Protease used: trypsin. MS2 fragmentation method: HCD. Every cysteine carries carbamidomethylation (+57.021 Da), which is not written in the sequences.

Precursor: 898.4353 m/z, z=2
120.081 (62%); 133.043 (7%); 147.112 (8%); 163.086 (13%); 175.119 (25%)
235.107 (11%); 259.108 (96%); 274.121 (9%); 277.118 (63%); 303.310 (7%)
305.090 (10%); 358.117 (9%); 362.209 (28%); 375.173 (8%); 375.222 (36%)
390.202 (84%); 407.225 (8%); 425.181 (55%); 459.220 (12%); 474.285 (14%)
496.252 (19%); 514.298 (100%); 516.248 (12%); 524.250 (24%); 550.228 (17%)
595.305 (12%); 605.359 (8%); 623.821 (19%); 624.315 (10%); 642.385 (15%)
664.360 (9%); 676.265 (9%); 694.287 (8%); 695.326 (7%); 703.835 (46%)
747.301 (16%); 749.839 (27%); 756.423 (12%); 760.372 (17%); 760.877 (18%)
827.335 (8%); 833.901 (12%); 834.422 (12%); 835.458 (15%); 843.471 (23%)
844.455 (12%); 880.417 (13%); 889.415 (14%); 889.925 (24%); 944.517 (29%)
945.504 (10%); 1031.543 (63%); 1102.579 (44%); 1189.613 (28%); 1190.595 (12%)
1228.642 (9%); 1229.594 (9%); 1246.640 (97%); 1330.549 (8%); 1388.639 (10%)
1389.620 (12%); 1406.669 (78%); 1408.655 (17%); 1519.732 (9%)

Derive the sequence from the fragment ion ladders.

Charge 2+ and m/z 898.4353 put the neutral mass of the precursor at 1794.856 Da.

Here is the y series, read from the C-terminus and starting from water plus a proton (19.018):
y1 175.119: +156.101 = R
y(n) 514.298: +339.179 = a stretch of undetermined residues
y(n) 642.385: +128.087 = K
y(n) 756.423: +114.038 = N
y(n) 843.471: +87.048 = S
y(n) 944.517: +101.046 = T
y(n) 1031.543: +87.026 = S
y(n) 1102.579: +71.036 = A
y(n) 1189.613: +87.034 = S
y(n) 1246.640: +57.027 = G
y(n) 1406.669: +160.029 = C(+57.02)
Remaining mass between the last y ion and MH+: 389.19 = a stretch of undetermined residues

Reading from the N-terminal end, the b series starts at a proton (1.007):
b2 277.118: +276.111 = tentatively E + F, order unknown
b3 390.202: +113.084 = L/I
b4 550.228: +160.026 = C(+57.02)
b6 694.287: +144.059 = tentatively G + S, order unknown

These singly charged ions give only part of the sequence: [276.111 Da]LCGSASTSNK[339.179 Da]R. L stands for leucine or isoleucine, which have the same mass.

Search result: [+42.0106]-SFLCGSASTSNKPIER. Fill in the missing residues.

- [+42.0106]-SF: calculated 276.111, observed 276.111
- PIE: calculated 339.179, observed 339.179
The peptide's calculated mass is 1794.857 Da.

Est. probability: 99%
Annotated peaks: 175.119 y1 +R, 514.298 y4 +PIE, 642.385 y5 +K, 756.423 y6 +N, 843.471 y7 +S, 944.517 y8 +T, 1031.543 y9 +S, 1102.579 y10 +A, 1189.613 y11 +S, 595.305 y11 2+, 1246.640 y12 +G, 623.821 y12 2+, 1406.669 y13 +C, 703.835 y13 2+, 1519.732 y14 +L, 760.372 y14 2+, 833.901 y15 2+ +F, 277.118 b2 +[+42.0106]-SF, 390.202 b3 +L, 550.228 b4 +C, 694.287 b6 +GS, 1228.642 y12-H2O, 1229.594 y12-NH3, 1388.639 y13-H2O, 1389.620 y13-NH3, 695.326 y13-NH3 2+, 259.108 b2-H2O, 676.265 b6-H2O, 747.301 b7-H2O, 362.209 a3, 889.415 p-H2O 2+, 889.925 p-NH3 2+, 274.121 internal-LC, 305.090 internal-CGS, 120.081 imm. F, 133.043 imm. C(cam), 760.877 y14 2+ 13C